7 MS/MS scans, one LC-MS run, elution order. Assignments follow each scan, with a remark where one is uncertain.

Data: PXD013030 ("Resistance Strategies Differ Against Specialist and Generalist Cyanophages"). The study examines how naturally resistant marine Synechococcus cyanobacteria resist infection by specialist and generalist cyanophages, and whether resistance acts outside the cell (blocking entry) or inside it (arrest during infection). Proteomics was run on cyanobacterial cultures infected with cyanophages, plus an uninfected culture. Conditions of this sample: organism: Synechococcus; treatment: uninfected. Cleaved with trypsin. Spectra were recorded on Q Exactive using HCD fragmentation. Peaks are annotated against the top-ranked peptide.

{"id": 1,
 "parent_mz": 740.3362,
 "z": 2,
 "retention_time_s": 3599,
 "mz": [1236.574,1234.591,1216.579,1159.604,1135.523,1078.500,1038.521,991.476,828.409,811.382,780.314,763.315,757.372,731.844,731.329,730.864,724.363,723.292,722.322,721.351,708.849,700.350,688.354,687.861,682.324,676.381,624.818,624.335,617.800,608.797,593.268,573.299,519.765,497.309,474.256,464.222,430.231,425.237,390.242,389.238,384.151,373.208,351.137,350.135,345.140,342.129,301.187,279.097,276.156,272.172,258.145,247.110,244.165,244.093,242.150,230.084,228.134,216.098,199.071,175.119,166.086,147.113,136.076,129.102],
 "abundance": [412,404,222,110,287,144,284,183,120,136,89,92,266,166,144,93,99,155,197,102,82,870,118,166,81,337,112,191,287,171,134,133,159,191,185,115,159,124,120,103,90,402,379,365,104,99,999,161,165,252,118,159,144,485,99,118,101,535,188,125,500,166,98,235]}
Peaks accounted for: 147.113 = y1, 276.156 = y2, 373.208 = y3, 474.256 = y4, 700.350 = y6, 828.409 = y7, 991.476 = y8, 1078.500 = y9, 1135.523 = y10, 1236.574 = y11, 244.093 = b2, 345.140 = b3, 780.314 = b7, 129.102 = y1-H2O, 258.145 = y2-H2O, 811.382 = y7-NH3, 384.151 = b4-H2O, 216.098 = a2, 731.329 = precursor-H2O 2+, 136.076 = imm(Y)
Proposed peptide: [Carbamidomethyl]-GETGSYQPETPEK [about even]; else GE[Carbamidomethyl]TGSYQPETPEK [less likely]
Precursor neutral mass: 1478.658 Da

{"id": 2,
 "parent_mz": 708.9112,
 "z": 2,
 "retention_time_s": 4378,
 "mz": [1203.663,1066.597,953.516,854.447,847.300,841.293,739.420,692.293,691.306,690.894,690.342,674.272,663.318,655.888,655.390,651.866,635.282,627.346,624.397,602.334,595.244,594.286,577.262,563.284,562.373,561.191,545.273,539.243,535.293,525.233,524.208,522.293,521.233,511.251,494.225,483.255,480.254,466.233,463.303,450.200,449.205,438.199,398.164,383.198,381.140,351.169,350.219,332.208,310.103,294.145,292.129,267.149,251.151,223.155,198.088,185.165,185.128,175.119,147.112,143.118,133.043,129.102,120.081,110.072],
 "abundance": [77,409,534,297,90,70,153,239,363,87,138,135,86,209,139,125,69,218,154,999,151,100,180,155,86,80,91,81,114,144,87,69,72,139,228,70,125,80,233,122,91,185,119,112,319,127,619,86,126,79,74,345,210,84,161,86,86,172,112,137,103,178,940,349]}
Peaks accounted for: 175.119 = y1, 624.397 = y5, 739.420 = y6, 854.447 = y7, 953.516 = y8, 1066.597 = y9, 1203.663 = y10, 602.334 = y10 2+, 651.866 = y11 2+, 350.219 = b3, 463.303 = b4, 562.373 = b5, 332.208 = b3-H2O, 185.165 = a2, 110.072 = imm(H)
Proposed peptide: LVHLVDDKIHAR at M+1 [almost certain]
Modified residues: none
Bond coverage: 8 of 11
Precursor neutral mass: 1415.808 Da (M+1 peak)
Order not fixed by the main ion series: K8-A11

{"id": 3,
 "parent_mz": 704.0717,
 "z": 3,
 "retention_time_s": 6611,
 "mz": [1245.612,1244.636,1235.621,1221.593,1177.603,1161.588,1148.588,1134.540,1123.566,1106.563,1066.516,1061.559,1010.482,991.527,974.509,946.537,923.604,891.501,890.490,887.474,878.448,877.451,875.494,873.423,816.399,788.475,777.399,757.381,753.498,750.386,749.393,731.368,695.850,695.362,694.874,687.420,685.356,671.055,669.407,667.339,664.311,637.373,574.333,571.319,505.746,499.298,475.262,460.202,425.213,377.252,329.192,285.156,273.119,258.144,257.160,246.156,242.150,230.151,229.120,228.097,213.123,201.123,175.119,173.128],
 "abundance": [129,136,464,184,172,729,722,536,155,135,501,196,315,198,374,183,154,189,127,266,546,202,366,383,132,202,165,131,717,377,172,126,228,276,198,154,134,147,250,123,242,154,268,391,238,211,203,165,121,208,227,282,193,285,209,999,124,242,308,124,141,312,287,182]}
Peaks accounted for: 753.498 = y6, 377.252 = y6 2+, 923.604 = y8, 891.501 = y16 2+, 637.373 = y17 3+, 671.055 = y18 3+, 201.123 = b2, 1244.636 = b12, 946.537 = y17-H2O 2+, 173.128 = a2
Proposed peptide: VTKEESIDLTAGIPKPVK[Carbamidomethyl]K [less likely]; else VTKEESIDLTAGIPK[Carbamidomethyl]PVKK [less likely]
Precursor neutral mass: 2109.193 Da

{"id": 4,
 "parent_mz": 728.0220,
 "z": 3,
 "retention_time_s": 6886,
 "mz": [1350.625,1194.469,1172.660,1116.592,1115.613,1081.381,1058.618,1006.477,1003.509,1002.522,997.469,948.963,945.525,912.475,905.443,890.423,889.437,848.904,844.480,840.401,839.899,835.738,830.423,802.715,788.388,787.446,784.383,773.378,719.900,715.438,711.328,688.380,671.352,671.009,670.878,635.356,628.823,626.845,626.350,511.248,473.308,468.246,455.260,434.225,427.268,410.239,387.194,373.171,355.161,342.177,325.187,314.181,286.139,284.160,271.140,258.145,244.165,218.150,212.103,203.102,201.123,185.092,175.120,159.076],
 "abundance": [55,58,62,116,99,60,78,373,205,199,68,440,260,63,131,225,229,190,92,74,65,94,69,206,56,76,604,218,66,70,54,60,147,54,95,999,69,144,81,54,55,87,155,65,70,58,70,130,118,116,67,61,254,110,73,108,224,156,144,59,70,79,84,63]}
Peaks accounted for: 218.150 = y2, 434.225 = y4, 830.423 = y8, 784.383 = y14 2+, 848.904 = y15 2+, 905.443 = y16 2+, 948.963 = y17 2+, 1006.477 = y18 2+, 286.139 = b2, 373.171 = b3, 201.123 = y2-NH3, 839.899 = y15-H2O 2+, 997.469 = y18-H2O 2+, 355.161 = b3-H2O, 468.246 = b4-H2O, 773.378 = b13-NH3 2+, 258.145 = a2, 840.401 = y15-H2O 2+ isotope
Proposed peptide: [Carbamidomethyl]-IDSLEPEERPEPLADTDAK [less likely]
Precursor neutral mass: 2181.044 Da

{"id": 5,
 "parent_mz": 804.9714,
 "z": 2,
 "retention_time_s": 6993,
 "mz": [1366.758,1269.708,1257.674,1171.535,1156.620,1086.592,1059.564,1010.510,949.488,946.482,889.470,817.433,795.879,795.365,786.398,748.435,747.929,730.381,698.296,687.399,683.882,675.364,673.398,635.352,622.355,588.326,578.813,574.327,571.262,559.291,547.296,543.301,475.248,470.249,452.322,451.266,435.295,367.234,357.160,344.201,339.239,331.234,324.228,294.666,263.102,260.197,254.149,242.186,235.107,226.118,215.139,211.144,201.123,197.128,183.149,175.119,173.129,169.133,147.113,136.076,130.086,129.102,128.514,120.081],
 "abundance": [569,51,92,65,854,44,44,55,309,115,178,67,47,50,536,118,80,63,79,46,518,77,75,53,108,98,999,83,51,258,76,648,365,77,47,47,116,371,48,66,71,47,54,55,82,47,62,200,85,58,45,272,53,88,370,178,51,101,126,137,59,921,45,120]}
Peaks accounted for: 147.113 = y1, 260.197 = y2, 331.234 = y3, 817.433 = y7, 946.482 = y8, 1059.564 = y9, 1156.620 = y10, 578.813 = y10 2+, 1269.708 = y11, 635.352 = y11 2+, 1366.758 = y12, 683.882 = y12 2+, 747.929 = y13 2+, 242.186 = b2, 339.239 = b3, 452.322 = b4, 129.102 = y1-H2O, 130.086 = y1-NH3, 675.364 = y12-NH3 2+, 435.295 = b4-NH3, 324.228 = LPI internal, 748.435 = y13 2+ isotope
Proposed peptide: LKPLPIEQQTEAIK at M+1 [almost certain]
Modified residues: none
Bond coverage: 10 of 13
Precursor neutral mass: 1607.928 Da (M+1 peak)
Order not fixed by the main ion series: Q8-E11

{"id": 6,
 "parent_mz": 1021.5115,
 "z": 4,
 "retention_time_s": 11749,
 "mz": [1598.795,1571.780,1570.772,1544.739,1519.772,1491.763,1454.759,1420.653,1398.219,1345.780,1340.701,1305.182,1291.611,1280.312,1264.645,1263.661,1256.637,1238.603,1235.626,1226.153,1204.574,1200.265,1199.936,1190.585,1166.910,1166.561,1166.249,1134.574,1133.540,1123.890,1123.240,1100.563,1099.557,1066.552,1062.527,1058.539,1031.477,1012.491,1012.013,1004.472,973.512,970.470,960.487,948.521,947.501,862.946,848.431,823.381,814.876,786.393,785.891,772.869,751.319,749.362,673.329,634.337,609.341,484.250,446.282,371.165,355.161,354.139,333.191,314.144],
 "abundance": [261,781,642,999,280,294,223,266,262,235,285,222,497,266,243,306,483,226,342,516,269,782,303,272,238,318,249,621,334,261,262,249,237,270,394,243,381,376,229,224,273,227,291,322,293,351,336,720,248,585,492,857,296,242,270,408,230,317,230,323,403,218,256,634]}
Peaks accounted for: 634.337 = y6, 749.362 = y7, 848.431 = y8, 947.501 = y9, 1062.527 = y10, 1190.585 = y11, 1544.739 = y14, 772.869 = y14 2+, 1226.153 = y22 2+, 1305.182 = y24 2+, 1340.701 = y25 2+, 1398.219 = y26 2+, 1454.759 = y27 2+, 1099.557 = y31 3+, 1123.240 = y32 3+, 1166.249 = y33 3+, 1199.936 = y34 3+, 1256.637 = y36 3+, 1280.312 = y37 3+, 960.487 = y37 4+, 314.144 = b3, 371.165 = b4, 484.250 = b5, 1100.563 = y20-NH3 2+, 354.139 = b4-NH3, 355.161 = PEQ internal, 1200.265 = y34 3+ isotope
Proposed peptide: NQAGLTEATSAELDAGTPHPVIHLLPEQQDVVDLGGTMR at M+2 [almost certain]
Modified residues: none
Bond coverage: 19 of 38
Precursor neutral mass: 4082.017 Da (M+2 peak)
Order not fixed by the main ion series: N1-Q2, T9-E12, G16-T17, P18-L25, P26-Q28, L34-R39

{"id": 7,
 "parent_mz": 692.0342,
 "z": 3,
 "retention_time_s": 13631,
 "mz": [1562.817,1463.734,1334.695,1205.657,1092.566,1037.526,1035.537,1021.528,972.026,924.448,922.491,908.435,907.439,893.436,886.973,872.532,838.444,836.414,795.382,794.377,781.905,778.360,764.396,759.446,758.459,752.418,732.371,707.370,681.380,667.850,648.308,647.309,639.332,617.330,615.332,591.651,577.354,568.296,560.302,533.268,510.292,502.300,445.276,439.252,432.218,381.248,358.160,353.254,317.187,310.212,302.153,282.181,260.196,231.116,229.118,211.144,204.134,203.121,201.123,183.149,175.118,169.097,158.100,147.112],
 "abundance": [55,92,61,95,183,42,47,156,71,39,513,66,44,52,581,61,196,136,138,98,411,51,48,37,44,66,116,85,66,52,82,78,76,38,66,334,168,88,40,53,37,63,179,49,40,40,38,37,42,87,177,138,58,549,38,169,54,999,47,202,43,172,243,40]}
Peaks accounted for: 147.112 = y1, 260.196 = y2, 445.276 = y4, 560.302 = y5, 707.370 = y6, 836.414 = y7, 1021.528 = y8, 1092.566 = y9, 1205.657 = y10, 1334.695 = y11, 667.850 = y11 2+, 1463.734 = y12, 732.371 = y12 2+, 781.905 = y13 2+, 838.444 = y14 2+, 886.973 = y15 2+, 591.651 = y15 3+, 922.491 = y16 2+, 615.332 = y16 3+, 972.026 = y17 2+, 231.116 = b2, 302.153 = b3, 203.121 = a2, 169.097 = AP internal, 183.149 = PI-CO internal, 201.123 = VE-CO internal, 211.144 = PI internal, 229.118 = VE internal, 282.181 = API internal, 310.212 = PIV internal, 358.160 = VEE internal, 381.248 = VAPI internal, 439.252 = PIVE internal, 533.268 = AK[Carbamidomethyl]EF internal, 568.296 = PIVEE internal, 681.380 = PIVEEI internal
Proposed peptide: MVAPIVEEIAK[Carbamidomethyl]EFDGQIK [about even]; else MVAPIVEEIAKE[Carbamidomethyl]FDGQIK [less likely]
Precursor neutral mass: 2073.081 Da